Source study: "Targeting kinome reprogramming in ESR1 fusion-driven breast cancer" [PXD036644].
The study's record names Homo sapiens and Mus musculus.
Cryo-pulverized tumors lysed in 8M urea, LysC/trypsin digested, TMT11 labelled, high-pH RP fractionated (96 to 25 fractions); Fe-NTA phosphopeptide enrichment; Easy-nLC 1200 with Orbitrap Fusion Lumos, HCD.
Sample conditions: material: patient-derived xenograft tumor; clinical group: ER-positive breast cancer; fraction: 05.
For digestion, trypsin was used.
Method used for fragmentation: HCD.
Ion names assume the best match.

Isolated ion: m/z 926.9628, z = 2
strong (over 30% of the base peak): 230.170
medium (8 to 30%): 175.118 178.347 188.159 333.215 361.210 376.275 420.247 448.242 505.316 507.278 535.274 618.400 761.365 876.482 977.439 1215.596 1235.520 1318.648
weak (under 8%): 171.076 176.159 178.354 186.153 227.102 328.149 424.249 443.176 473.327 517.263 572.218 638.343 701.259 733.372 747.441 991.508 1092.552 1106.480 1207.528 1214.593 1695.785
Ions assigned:
376.28,y1
505.32,y2
618.40,y3
747.44,y4
876.48,y5
991.51,y6
1092.55,y7
1318.65,y9
361.21,b1
448.24,b2
535.27,b3
761.37,b5
977.44,b7
1106.48,b8
1235.52,b9
517.26,b3-18
333.22,a1
420.25,a2
507.28,a3
733.37,a5
1207.53,a9
227.10,internal PE
328.15,internal PET
443.18,internal PETD
572.22,internal PETDE
701.26,internal PETDEE
230.17,cleaved tag
Assignment: [TMT6plex]-MSSPETDEEIEK[TMT6plex]
Certainty: 99%
Close rivals: -
Mods: a TMT 6/10/11-plex tag on the N-terminus and a TMT 6/10/11-plex tag on K12 | Molecular formula: C72[13C]8H131N15[15N]2O30S | Mass error: -3.6 ppm | Intensity explained: 79% | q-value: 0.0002 | Source protein: BRCA1-A complex subunit Abraxas 1 (ABRAXAS1, Q6UWZ7) | Location: 385-396 | Organism: Homo sapiens | Neutral mass: 1851.911 Da | Order not shown by the fragments: P4-E5